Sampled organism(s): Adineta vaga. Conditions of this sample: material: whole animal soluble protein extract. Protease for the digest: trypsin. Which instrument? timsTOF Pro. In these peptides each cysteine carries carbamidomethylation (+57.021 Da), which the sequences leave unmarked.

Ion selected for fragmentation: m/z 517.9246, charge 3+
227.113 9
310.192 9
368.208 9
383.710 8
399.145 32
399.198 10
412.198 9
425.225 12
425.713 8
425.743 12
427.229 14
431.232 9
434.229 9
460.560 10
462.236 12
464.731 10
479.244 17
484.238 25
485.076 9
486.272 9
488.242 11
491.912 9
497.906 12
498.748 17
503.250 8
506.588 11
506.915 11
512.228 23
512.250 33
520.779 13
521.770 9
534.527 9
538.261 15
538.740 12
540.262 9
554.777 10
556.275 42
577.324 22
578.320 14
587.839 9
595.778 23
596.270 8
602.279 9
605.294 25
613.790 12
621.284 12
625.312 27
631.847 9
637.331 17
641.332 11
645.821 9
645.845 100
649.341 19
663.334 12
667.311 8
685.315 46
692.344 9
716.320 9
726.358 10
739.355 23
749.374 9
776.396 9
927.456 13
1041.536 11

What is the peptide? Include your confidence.
1) TCHLINKEETVHA (very high)

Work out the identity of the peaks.
227.113 (y2), 399.145 (b3), 425.225 (b7-H2O^2+), 425.713 (b7-NH3^2+), 427.229 (y4), 434.229 (b7^2+), 484.238 (a4), 498.748 (b8^2+), 512.228 (b4), 512.250 (p-NH3^3+), 520.779 (y9^2+), 538.261 (y5-H2O), 556.275 (y5), 577.324 (y10^2+), 613.790 (b10^2+), 625.312 (b5), 637.331 (y11-NH3^2+), 645.845 (y11^2+), 663.334 (b11^2+), 667.311 (y6-H2O), 685.315 (y6), 739.355 (b6), 927.456 (y8)